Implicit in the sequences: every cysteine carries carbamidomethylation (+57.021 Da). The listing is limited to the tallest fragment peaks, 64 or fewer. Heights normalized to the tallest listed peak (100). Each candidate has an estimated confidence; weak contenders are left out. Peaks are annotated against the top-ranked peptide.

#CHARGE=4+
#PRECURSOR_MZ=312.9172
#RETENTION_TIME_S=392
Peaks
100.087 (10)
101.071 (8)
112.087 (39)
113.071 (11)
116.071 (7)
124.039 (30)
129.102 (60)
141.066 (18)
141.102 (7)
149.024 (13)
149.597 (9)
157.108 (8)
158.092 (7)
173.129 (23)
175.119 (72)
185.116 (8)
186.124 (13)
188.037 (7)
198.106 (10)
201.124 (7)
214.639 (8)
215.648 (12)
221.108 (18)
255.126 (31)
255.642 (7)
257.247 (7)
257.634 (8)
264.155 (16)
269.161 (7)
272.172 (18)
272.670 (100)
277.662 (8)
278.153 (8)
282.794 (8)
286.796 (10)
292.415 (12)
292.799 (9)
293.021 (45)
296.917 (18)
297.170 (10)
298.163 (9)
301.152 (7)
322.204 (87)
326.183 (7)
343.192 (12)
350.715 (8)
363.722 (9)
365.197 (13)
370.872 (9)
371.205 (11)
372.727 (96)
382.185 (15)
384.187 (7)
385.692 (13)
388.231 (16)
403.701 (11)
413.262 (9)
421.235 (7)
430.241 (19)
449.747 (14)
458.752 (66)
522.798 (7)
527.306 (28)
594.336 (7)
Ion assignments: y(1) +R at 175.12; y(3)^2+ +VR at 215.65; y(4)^2+ +N at 272.67; y(5)^2+ +V at 322.20; y(6)^2+ +T at 372.73; y(7)^2+ +D at 430.24; y(8)^2+ +G at 458.75; y(9)^2+ +K at 522.80; y(1)-H2O at 157.11; y(1)-NH3 at 158.09; y(3)-NH3 at 413.26; y(4)-NH3 at 527.31; y(4)-NH3^2+ at 264.16; y(6)-H2O^2+ at 363.72; y(7)-H2O^2+ at 421.24; y(8)-H2O^2+ at 449.75; b(2)-CH4SO at 141.07; b(3)-CH4SO at 269.16; b(4)-CH4SO at 326.18; p-CH4SO^4+ at 296.92; int(TV-CO) at 173.13; int(KG) at 186.12; int(TV) at 201.12; int(KGD) at 301.15; imm R-NH3 at 112.09; p-CH4SO^4+ 13C at 297.17
Proposed peptide: GM(ox)KGDTVNVRR [99%]
Formula: C49H89N19O17S
Theoretical neutral mass: 1247.6405 Da
Matched intensity: 58%
Bond coverage: 8 of 10
Protein's organism: Homo sapiens

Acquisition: Material from Homo sapiens was analysed. Sample conditions: material: ejaculated spermatozoa. Protein cleavage by trypsin. MS2 fragmentation method: HCD.